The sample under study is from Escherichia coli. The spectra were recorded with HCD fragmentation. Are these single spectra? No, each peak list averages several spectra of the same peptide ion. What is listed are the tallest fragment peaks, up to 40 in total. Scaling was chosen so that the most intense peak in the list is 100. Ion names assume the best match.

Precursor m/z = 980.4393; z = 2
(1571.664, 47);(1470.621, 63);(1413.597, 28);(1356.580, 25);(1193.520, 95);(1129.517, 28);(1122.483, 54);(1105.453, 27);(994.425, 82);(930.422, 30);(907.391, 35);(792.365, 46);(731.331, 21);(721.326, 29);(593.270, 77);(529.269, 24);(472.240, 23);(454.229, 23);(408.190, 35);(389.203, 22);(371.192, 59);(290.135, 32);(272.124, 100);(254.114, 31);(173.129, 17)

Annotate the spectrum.
272.124 b3-H2O
290.135 b3
371.192 b4-H2O
389.203 b4
408.190 y3
472.240 b5-H2O
529.269 y5-CH4SO
593.270 y5
721.326 y6
792.365 y7
907.391 y8
930.422 y9-CH4SO
994.425 y9
1105.453 y10-NH3
1122.483 y10
1129.517 y11-CH4SO
1193.520 y11
1356.580 y12
1413.597 y13
1470.621 y14
1571.664 y15

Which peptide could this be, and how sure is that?
TSTVTGGYAQSDAQGQM(ox)NK (confidence 0.99)

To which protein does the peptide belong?
Outer membrane protein X (ompX, P0A917), residues 25 to 43.